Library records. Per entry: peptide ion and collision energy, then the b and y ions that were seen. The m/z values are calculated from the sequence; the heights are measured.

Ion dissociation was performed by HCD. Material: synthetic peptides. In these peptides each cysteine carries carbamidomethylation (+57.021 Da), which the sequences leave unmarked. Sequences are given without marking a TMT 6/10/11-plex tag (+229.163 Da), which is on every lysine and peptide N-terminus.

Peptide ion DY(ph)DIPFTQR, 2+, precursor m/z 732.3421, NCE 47
- 175.119 | 37 "y1"
- 303.178 | 9 "y2"
- 345.197 | 26 "b1"
- 404.225 | 7 "y3"
- 551.294 | 4 "y4"
- 560.247 | 5 "y8++"
- 588.227 | 10 "b2"
- 648.346 | 19 "y5"
- 703.254 | 100 "b3"
- 761.430 | 20 "y6"
- 816.338 | 18 "b4"
- 876.457 | 1 "y7"

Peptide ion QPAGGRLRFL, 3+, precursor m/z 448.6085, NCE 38
- 120.081 | 14 "imm F"
- 132.102 | 4 "y1"
- 279.170 | 3 "y2"
- 358.229 | 100 "b1"
- 398.735 | 6 "b6++"
- 409.753 | 1 "y7++"
- 435.271 | 6 "y3"
- 445.272 | 1 "y8++"
- 455.282 | 3 "b2"
- 493.798 | 25 "y9++"
- 526.319 | 4 "b3"
- 533.328 | 1 "b8++"
- 548.355 | 7 "y4"
- 583.340 | 2 "b4"
- 640.362 | 1 "b5"
- 986.589 | 4 "y9"

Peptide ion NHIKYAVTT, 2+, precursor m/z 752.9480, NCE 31
- 344.213 | 14 "b1"
- 476.311 | 22 "b4++"
- 481.272 | 13 "b2"
- 557.842 | 36 "b5++"
- 593.361 | 100 "b6++"
- 594.356 | 16 "b3"
- 642.895 | 96 "b7++"
- 693.419 | 43 "b8++"
- 911.540 | 18 "y6"
- 1024.624 | 12 "y7"
- 1161.683 | 13 "y8"

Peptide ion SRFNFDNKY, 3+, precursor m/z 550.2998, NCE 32
- 182.081 | 13 "y1"
- 237.155 | 7 "b2++"
- 367.711 | 8 "b4++"
- 441.245 | 3 "b5++"
- 498.759 | 100 "b6++"
- 539.339 | 18 "y2"
- 555.780 | 8 "b7++"
- 653.382 | 77 "y3"
- 734.415 | 5 "b4"
- 768.409 | 26 "y4"
- 915.477 | 6 "y5"
- 996.510 | 10 "b6"
- 1110.553 | 5 "b7"

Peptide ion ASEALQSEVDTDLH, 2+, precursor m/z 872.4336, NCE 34
- 156.077 | 100 "y1"
- 269.161 | 30 "y2"
- 301.207 | 9 "b1"
- 384.188 | 7 "y3"
- 388.239 | 5 "b2"
- 485.235 | 12 "y4"
- 517.282 | 19 "b3"
- 588.319 | 28 "b4"
- 600.262 | 9 "y5"
- 701.403 | 28 "b5"
- 829.462 | 28 "b6"
- 916.494 | 6 "b7"
- 1045.536 | 19 "b8"
- 1144.605 | 7 "b9"
- 1259.632 | 12 "b10"
- 1475.706 | 21 "b12"
- 1588.790 | 5 "b13"

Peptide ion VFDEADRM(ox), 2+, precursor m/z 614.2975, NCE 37
- 166.053 | 9 "y1"
- 322.154 | 12 "y2"
- 329.239 | 41 "b1"
- 437.181 | 2 "y3"
- 476.307 | 17 "b2"
- 508.218 | 3 "y4"
- 531.775 | 16 "b7++"
- 591.334 | 100 "b3"
- 637.261 | 9 "y5"
- 720.377 | 53 "b4"
- 791.414 | 25 "b5"
- 899.356 | 4 "y7"
- 906.441 | 64 "b6"

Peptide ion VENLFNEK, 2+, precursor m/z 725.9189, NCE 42
- 329.239 | 70 "b1"
- 376.276 | 90 "y1"
- 458.281 | 74 "b2"
- 505.318 | 34 "y2"
- 572.324 | 100 "b3"
- 619.361 | 40 "y3"
- 685.408 | 44 "b4"
- 766.430 | 41 "y4"
- 832.477 | 25 "b5"
- 879.514 | 11 "y5"
- 946.520 | 16 "b6"
- 993.557 | 12 "y6"
- 1075.562 | 10 "b7"
- 1122.599 | 14 "y7"

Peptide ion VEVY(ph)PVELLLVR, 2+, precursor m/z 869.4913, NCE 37
- 175.119 | 100 "y1"
- 274.187 | 18 "y2"
- 329.239 | 84 "b1"
- 387.271 | 26 "y3"
- 458.281 | 90 "b2"
- 500.355 | 11 "y4"
- 557.350 | 52 "b3"
- 613.440 | 53 "y5"
- 742.482 | 10 "y6"
- 800.379 | 68 "b4"
- 938.603 | 51 "y8"
- 996.500 | 20 "b6"
- 1125.543 | 47 "b7"
- 1181.633 | 16 "y9"
- 1238.627 | 20 "b8"
- 1280.701 | 22 "y10"
- 1351.711 | 9 "b9"
- 1409.744 | 6 "y11"
- 1563.864 | 9 "b11"

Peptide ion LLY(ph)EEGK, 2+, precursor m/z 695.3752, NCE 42
- 343.254 | 100 "b1"
- 376.276 | 29 "y1"
- 433.297 | 51 "y2"
- 456.338 | 47 "b2"
- 562.340 | 29 "y3"
- 691.382 | 21 "y4"
- 699.368 | 14 "b3"
- 828.411 | 12 "b4"
- 934.412 | 8 "y5"
- 957.453 | 8 "b5"
- 1014.475 | 4 "b6"
- 1047.496 | 11 "y6"